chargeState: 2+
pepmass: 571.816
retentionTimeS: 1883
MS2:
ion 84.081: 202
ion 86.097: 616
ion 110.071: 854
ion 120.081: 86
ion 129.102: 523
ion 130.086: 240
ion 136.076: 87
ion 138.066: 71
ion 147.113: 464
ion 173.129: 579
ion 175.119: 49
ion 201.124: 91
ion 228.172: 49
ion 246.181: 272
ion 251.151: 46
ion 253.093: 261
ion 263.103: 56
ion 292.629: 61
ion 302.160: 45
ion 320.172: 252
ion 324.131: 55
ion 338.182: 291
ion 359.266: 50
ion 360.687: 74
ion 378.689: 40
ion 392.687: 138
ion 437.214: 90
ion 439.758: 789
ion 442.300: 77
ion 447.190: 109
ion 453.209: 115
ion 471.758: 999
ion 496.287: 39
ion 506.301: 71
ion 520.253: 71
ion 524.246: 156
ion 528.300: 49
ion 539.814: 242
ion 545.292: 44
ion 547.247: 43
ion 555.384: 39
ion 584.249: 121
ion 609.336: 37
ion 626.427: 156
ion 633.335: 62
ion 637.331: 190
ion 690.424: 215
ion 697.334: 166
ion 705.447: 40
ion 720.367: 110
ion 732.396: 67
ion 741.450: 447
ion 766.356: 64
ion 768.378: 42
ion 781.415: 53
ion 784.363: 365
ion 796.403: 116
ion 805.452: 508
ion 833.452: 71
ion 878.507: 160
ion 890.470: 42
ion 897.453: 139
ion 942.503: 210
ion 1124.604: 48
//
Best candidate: SLHDAIM(+15.99)IVK
Probability correct: 99%
PTMs: oxidation on M7
Molecular formula: C50H87N13O15S
Calculated monoisotopic mass: 1141.6165 Da
Cleavages seen: 9 of 9
Protein: T-complex protein 1 subunit eta (SMACR_06061, A0A8S8ZLD2)
Species: Sordaria macrospora
Order taken from the database: none
Ions assigned: 147.11 y1; 246.18 y2; 359.27 y3; 506.30 y4; 690.42 y6; 805.45 y7; 942.50 y8; 471.76 y8^2; 528.30 y9^2; 201.12 b2; 338.18 b3; 453.21 b4; 524.25 b5; 637.33 b6; 784.36 b7; 392.69 b7^2; 897.45 b8; 129.10 y1-18; 130.09 y1-17; 228.17 y2-18; 442.30 y4-64; 555.38 y5-64; 626.43 y6-64; 741.45 y7-64; 878.51 y8-64; 439.76 y8-64^2; 320.17 b3-18; 720.37 b7-64; 766.36 b7-18; 833.45 b8-64; 173.13 a2; 609.34 a6; 539.81 precursor-64^2; 251.15 internal-LH; 253.09 internal-HD; 324.13 internal-HDA; 437.21 internal-LHDA; 447.19 internal-DAIM(+15.99); 84.08 imm(K-17); 86.10 imm(L/I); 110.07 imm(H)

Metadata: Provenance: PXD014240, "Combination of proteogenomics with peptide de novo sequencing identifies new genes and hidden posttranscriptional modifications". organism=Sordaria macrospora. Sample conditions: strain: R19027 (wild type); genotype: wild type; genome: PRJNA391581; material: mycelium; time: 7 days; medium: BMM liquid medium; method: trypsin digestion, pH 8. Cleaved with trypsin.